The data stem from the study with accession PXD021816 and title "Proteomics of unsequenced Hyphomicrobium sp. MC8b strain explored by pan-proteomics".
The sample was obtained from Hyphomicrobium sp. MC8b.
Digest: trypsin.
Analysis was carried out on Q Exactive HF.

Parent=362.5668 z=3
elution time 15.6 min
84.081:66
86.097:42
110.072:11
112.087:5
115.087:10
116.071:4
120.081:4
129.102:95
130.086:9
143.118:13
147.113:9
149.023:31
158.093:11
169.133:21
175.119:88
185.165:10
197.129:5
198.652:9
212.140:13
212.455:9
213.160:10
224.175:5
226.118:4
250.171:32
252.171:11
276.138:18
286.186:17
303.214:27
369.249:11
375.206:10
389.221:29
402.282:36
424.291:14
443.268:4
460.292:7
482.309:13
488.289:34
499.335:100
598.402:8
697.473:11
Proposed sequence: M(+15.99)KIVVPVKR
Estimated confidence: 98%
Mods: oxidation on M1
Molecular formula: C49H92N14O11S
Calculated mass: 1084.6791 Da
Mass error: -0.5 ppm
Intensity explained: 71%
Bonds covered: 7 of 8
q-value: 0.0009
Explained peaks: {"84.081": "imm K-NH3", "86.097": "imm L/I", "112.087": "imm R-NH3", "158.093": "y1-NH3", "169.133": "internal-VP-CO", "175.119": "y1", "185.165": "internal-IV-CO", "197.129": "internal-VP", "212.140": "b2-CH4SO", "213.160": "internal-IV", "250.171": "y4++", "276.138": "b2", "286.186": "y2-NH3", "303.214": "y2", "389.221": "b3", "402.282": "y3", "424.291": "b4-CH4SO", "460.292": "a4", "482.309": "y4-NH3", "488.289": "b4", "499.335": "y4", "598.402": "y5", "697.473": "y6"}